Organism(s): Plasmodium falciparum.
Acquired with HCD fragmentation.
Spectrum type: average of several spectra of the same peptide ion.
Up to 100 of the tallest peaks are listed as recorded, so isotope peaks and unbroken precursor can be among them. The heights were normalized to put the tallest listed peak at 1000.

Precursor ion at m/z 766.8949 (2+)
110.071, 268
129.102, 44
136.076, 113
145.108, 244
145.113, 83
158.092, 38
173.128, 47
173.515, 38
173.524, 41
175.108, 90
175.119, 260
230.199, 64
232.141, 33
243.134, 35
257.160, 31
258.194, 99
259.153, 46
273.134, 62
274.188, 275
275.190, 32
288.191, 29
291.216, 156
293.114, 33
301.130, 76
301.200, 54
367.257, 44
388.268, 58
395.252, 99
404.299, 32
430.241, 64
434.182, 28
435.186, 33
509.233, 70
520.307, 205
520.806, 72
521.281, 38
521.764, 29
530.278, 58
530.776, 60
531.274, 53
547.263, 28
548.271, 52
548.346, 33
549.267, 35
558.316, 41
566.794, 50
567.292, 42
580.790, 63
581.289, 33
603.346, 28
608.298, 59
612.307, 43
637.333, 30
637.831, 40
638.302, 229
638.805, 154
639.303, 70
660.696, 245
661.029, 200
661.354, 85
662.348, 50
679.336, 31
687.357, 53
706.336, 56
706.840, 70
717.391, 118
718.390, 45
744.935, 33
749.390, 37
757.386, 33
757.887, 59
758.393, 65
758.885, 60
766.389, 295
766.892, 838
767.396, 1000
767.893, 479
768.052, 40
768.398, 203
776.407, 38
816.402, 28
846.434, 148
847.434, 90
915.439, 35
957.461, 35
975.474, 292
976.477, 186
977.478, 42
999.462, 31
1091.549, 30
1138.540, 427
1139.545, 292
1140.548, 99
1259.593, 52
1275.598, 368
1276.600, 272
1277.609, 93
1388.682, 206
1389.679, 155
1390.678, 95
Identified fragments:
y1 +R	175.119
y2 +V	274.188
y5 +SLE	603.346
y6 +N	717.391
y7 +E	846.434
y8 +E	975.474
y9 +Y	1138.540
y10 +H	1275.598
y10^2	638.302
b1 +(itraq4)-I	258.194
b2 +H	395.252
b3 +Y	558.316
b4 +E	687.357
b5 +E	816.402
b9	1259.593
y1-NH3	158.092
y2-NH3	257.160
y8-H2O	957.461
b7-H2O	999.462
a1	230.199
a2	367.257
precursor-H2O^2	757.887
precursor^2	766.892
internal LE	243.134
internal HY-CO	273.134
internal YE	293.114
internal HY	301.130
imm(H)	110.071
imm(Y)	136.076
tag ion	145.108
y2 isotope	275.190
y10^2 isotope	638.805
y10^2 2nd isotope	639.303
y6 isotope	718.390
precursor-H2O^2 isotope	758.393
precursor-H2O^2 2nd isotope	758.885
precursor^2 isotope	767.396
precursor^2 2nd isotope	767.893
precursor^2 3rd isotope	768.398
y7 isotope	847.434
y8 isotope	976.477
y8 2nd isotope	977.478
y9 isotope	1139.545
y9 2nd isotope	1140.548
y10 isotope	1276.600
y10 2nd isotope	1277.609
Candidate: (itraq4)-IHYEENSLEVR (99%)
Modified residues: an iTRAQ 4-plex tag on the N-terminus
Molecular formula: C64[13C]3H105N18[15N]O22
Order not fixed by the main ion series: S7-E9